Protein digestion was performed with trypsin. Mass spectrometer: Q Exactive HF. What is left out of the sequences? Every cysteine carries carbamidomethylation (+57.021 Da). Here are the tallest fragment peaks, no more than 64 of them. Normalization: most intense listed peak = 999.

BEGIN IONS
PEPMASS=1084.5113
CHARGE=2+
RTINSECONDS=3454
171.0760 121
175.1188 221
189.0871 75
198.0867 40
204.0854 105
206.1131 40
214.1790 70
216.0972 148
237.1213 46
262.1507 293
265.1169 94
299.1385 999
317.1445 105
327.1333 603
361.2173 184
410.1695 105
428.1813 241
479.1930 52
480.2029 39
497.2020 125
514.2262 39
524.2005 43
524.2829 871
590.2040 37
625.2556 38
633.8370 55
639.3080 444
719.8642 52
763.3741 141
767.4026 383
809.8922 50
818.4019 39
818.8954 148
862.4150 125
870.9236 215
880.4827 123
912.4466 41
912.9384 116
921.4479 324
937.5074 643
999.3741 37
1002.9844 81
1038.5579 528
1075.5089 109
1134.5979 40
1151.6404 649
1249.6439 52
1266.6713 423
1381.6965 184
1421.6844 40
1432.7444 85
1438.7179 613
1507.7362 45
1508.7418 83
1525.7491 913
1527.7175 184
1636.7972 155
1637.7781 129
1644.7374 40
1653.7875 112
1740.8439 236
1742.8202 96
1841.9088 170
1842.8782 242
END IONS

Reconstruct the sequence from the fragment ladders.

The neutral mass is 2167.008 Da for the 2+ precursor at m/z 1084.5113.

y fragments, read from the C-terminus, starting with one water and one proton (19.018):
y1 175.1188: +156.1010 = R
y2 262.1507: +87.0319 = S
y3 361.2173: +99.0666 = V
y4 524.2829: +163.0656 = Y
y5 639.3080: +115.0251 = D
y6 767.4026: +128.0946 = K
y7 880.4827: +113.0801 = L/I
y8 937.5074: +57.0247 = G
y9 1038.5579: +101.0505 = T
y10 1151.6404: +113.0825 = L/I
y11 1266.6713: +115.0309 = D
y12 1381.6965: +115.0252 = D
y13 1438.7179: +57.0214 = G
y14 1525.7491: +87.0312 = S
y16 1740.8439: +215.0948 = tentatively N + T, or Q + S, order unknown
From the final y ion to the full peptide (MH+): 427.17 = an unread stretch

Series: b; read from: N-terminus; start: a proton (1.007):
b2 327.1333: +326.1260 = a gap consistent with Y + Y
b3 428.1813: +101.0480 = T
b(n) 1644.7374: +1216.5561 = an unread stretch

These singly charged ions give only part of the sequence: [326.1260]T[215.0948]SGDDLTGLKDYVSR. L = Leu or Ile.

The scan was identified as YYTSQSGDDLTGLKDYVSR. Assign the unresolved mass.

Gap 326.1260 -> YY (326.127)
Gap 215.0948 -> SQ (215.091)
The whole peptide comes to 2167.007 Da, against 2167.008 measured.

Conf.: confident
Matched peaks:
171.0760 internal-TS-H2O
175.1188 y1
189.0871 internal-TS
198.0867 internal-SQ-H2O
216.0972 internal-SQ
237.1213 internal-YT-CO
262.1507 y2
265.1169 internal-YT
299.1385 a2
317.1445 internal-TSQ
327.1333 b2
361.2173 y3
410.1695 b3-H2O
428.1813 b3
497.2020 b4-H2O
524.2829 y4
625.2556 b5-H2O
633.8370 y11^2
639.3080 y5
719.8642 y13^2
763.3741 y14^2
767.4026 y6
818.4019 y15-H2O^2
818.8954 y15-NH3^2
862.4150 y16-NH3^2
870.9236 y16^2
880.4827 y7
912.4466 y17-H2O^2
912.9384 y17-NH3^2
921.4479 y17^2
937.5074 y8
999.3741 b9-H2O
1002.9844 y18^2
1038.5579 y9
1075.5089 precursor-H2O^2
1151.6404 y10
1249.6439 y11-NH3
1266.6713 y11
1381.6965 y12
1421.6844 y13-NH3
1438.7179 y13
1507.7362 y14-H2O
1508.7418 y14-H2O+i
1525.7491 y14
1644.7374 b15
1740.8439 y16